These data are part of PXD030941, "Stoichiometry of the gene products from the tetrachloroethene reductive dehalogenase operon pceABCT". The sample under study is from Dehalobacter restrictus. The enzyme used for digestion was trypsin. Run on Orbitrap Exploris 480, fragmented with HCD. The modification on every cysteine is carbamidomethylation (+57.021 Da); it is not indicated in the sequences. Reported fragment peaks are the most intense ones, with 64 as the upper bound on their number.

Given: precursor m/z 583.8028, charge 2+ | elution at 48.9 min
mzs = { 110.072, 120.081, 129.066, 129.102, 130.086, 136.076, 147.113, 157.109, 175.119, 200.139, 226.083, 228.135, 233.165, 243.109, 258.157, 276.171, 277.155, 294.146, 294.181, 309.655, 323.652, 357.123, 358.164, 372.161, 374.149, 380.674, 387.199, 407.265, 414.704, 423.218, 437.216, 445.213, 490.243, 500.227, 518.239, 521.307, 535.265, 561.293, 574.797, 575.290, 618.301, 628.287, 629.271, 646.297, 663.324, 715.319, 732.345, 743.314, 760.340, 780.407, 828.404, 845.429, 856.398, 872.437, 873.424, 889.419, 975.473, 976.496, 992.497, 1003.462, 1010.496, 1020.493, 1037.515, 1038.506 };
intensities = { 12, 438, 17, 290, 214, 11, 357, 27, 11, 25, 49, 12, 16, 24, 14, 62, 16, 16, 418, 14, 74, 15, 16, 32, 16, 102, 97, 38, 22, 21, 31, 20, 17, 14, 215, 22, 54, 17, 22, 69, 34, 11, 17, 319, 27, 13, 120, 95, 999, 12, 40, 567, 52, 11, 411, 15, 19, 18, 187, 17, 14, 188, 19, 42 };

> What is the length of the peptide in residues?
Residues: 9.

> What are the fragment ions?
120.081 → imm F
129.102 → y1-H2O
130.086 → y1-NH3
147.113 → y1
200.139 → internal NI-CO
228.135 → internal NI
243.109 → internal QN
258.157 → b2
276.171 → y2-H2O
277.155 → y2-NH3
294.181 → y2
323.652 → b5++
372.161 → b6-NH3++
374.149 → internal MQN
380.674 → b6++
387.199 → b3
407.265 → y3
437.216 → b7++
490.243 → a4
500.227 → b4-H2O
518.239 → b4
521.307 → y4
574.797 → parent-H2O++
575.290 → parent-NH3++
618.301 → a5
628.287 → b5-H2O
629.271 → b5-NH3
646.297 → b5
732.345 → a6
743.314 → b6-NH3
760.340 → b6
780.407 → y6
845.429 → a7
856.398 → b7-NH3
873.424 → b7
992.497 → a8
1003.462 → b8-NH3
1010.496 → y8
1020.493 → b8

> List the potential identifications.
1. RTEMQNIFK (99%)

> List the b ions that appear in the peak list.
b2, b3, b4, b5, b6, b7 and b8.

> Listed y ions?
y1, y2, y3, y4, y6 and y8.